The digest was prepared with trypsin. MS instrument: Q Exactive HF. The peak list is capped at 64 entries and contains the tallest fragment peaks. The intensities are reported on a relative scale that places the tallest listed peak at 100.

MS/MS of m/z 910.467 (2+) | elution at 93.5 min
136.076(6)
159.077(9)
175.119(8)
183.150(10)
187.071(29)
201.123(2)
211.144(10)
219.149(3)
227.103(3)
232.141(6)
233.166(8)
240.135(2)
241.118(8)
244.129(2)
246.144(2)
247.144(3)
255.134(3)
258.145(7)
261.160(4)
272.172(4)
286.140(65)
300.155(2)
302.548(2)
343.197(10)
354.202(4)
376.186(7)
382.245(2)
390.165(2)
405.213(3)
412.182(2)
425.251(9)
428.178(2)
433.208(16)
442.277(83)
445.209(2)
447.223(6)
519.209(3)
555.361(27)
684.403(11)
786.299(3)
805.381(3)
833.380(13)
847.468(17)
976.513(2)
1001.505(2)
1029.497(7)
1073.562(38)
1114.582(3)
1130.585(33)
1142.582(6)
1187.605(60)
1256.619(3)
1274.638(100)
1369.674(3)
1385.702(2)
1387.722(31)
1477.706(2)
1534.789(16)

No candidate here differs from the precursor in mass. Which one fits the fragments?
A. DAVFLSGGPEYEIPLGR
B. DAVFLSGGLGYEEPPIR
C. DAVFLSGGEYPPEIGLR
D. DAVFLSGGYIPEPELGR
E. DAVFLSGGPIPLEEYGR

Answer: A (DAVFLSGGPEYEIPLGR).

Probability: 99%
Peak assignments: y1 = 175.119 | y2 = 232.141 | y4 = 442.277 | y5 = 555.361 | y6 = 684.403 | y7 = 847.468 | y8 = 976.513 | y9 = 1073.562 | y10 = 1130.585 | y11 = 1187.605 | y12 = 1274.638 | y13 = 1387.722 | y14 = 1534.789 | b2 = 187.071 | b3 = 286.140 | b4 = 433.208 | y4-NH3 = 425.251 | y12-H2O = 1256.619 | a2 = 159.077 | a3 = 258.145 | a4 = 405.213 | IP-CO internal = 183.150 | LS internal = 201.123 | IP internal = 211.144 | VF-CO internal = 219.149 | PE internal = 227.103 | FL-CO internal = 233.166 | VF internal = 247.144 | FL internal = 261.160 | PEY internal = 390.165 | PEYE internal = 519.209 | immonium Y = 136.076